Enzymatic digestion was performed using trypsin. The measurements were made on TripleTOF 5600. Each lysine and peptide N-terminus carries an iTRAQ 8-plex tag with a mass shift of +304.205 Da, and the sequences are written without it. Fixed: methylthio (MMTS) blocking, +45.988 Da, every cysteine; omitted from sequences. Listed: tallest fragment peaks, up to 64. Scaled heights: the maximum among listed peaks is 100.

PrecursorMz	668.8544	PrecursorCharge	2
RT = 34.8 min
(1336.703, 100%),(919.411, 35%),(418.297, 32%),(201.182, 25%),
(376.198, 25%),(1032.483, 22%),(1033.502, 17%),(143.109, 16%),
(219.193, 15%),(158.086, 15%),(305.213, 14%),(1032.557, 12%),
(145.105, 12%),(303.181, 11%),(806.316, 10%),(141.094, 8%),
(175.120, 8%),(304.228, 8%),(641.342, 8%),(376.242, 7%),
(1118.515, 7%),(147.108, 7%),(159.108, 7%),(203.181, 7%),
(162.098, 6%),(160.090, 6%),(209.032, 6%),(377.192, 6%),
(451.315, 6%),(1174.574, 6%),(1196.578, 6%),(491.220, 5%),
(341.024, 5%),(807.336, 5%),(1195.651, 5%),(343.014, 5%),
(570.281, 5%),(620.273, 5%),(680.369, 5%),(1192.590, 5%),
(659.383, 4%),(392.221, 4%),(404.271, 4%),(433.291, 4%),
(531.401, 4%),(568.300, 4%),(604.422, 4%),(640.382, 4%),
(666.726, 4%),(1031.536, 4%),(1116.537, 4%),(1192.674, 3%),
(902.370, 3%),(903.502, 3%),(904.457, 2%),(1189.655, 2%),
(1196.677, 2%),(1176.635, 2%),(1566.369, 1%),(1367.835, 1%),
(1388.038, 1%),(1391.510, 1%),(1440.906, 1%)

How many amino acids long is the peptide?
9 residues long.

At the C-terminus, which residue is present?
Arginine (R).

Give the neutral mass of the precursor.
The calculation (m/z − 1.00728) × 2 returns 1335.694 Da.

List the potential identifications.
ILGEEDNSR
Estimated confidence: 0.99

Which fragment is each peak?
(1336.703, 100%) p+,(919.411, 35%) y8+,(418.297, 32%) b1+,(201.182, 25%) unknown,
(376.198, 25%) y3+,(1032.483, 22%) unknown,(1033.502, 17%) unknown,(143.109, 16%) unknown,
(219.193, 15%) unknown,(158.086, 15%) unknown,(305.213, 14%) cleaved tag,(1032.557, 12%) unknown,
(145.105, 12%) unknown,(303.181, 11%) unknown,(806.316, 10%) y7+,(141.094, 8%) unknown,
(175.120, 8%) y1+,(304.228, 8%) unknown,(641.342, 8%) unknown,(376.242, 7%) unknown,
(1118.515, 7%) unknown,(147.108, 7%) unknown,(159.108, 7%) unknown,(203.181, 7%) unknown,
(162.098, 6%) unknown,(160.090, 6%) unknown,(209.032, 6%) unknown,(377.192, 6%) unknown,
(451.315, 6%) unknown,(1174.574, 6%) unknown,(1196.578, 6%) unknown,(491.220, 5%) y4+,
(341.024, 5%) unknown,(807.336, 5%) unknown,(1195.651, 5%) unknown,(343.014, 5%) unknown,
(570.281, 5%) unknown,(620.273, 5%) y5+,(680.369, 5%) unknown,(1192.590, 5%) unknown,
(659.383, 4%) unknown,(392.221, 4%) unknown,(404.271, 4%) unknown,(433.291, 4%) unknown,
(531.401, 4%) unknown,(568.300, 4%) unknown,(604.422, 4%) unknown,(640.382, 4%) unknown,
(666.726, 4%) unknown,(1031.536, 4%) unknown,(1116.537, 4%) unknown,(1192.674, 3%) unknown,
(902.370, 3%) y8-NH3+,(903.502, 3%) unknown,(904.457, 2%) unknown,(1189.655, 2%) unknown,
(1196.677, 2%) unknown,(1176.635, 2%) unknown,(1566.369, 1%) unknown,(1367.835, 1%) unknown,
(1388.038, 1%) unknown,(1391.510, 1%) unknown,(1440.906, 1%) unknown

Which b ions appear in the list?
b1.

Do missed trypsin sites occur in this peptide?
Zero missed sites.